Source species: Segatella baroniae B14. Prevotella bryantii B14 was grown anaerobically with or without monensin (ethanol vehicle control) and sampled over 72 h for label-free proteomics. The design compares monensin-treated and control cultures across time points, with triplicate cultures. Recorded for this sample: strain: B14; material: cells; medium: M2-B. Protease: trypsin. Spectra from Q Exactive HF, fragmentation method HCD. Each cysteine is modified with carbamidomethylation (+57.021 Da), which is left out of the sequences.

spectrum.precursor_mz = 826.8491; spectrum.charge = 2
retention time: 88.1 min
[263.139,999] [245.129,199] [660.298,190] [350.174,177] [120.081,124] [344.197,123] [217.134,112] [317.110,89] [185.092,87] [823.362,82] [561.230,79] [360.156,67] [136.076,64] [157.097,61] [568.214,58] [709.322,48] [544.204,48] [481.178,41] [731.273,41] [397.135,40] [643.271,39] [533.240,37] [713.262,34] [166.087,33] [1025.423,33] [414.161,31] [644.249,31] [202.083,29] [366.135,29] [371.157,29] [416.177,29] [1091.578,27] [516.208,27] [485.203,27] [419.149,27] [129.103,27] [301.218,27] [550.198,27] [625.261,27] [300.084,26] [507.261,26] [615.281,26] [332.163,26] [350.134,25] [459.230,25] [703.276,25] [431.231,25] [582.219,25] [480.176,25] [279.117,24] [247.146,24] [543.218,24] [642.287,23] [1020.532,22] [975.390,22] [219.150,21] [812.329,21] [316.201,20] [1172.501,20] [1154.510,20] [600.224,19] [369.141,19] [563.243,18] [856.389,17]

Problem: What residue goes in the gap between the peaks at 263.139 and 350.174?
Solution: Gap 87.035: serine (S), residue mass 87.032.

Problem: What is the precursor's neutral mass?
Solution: Neutral mass = 2 × (m/z − 1.00728) = 1651.684 Da.

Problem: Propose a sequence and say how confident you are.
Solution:
  SNDPFVYSDFMSPF [near certain]

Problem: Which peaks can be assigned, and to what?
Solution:
263.139: y2
245.129: y2-H2O
660.298: b6
350.174: y3
120.081: immonium F
344.197: PFV internal
317.110: b3
185.092: SP internal
823.362: b7
561.230: b5
360.156: DPF internal
136.076: immonium Y
157.097: SP-CO internal
709.322: PFVYSD internal
544.204: b5-NH3
481.178: SDFM internal
397.135: b4-NH3
643.271: b6-NH3
533.240: a5
166.087: y1
1025.423: b9
414.161: b4
202.083: b2
300.084: b3-NH3
507.261: PFVY internal
332.163: y3-H2O
350.134: SDF internal
279.117: FM internal
247.146: FV internal
543.218: b5-H2O
642.287: b6-H2O
975.390: y8-H2O
219.150: FV-CO internal
812.329: y7-H2O
1172.501: b10

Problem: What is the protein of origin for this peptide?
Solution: Uncharacterized protein (PBR_2219, D8DWZ1), residues 261 to 274.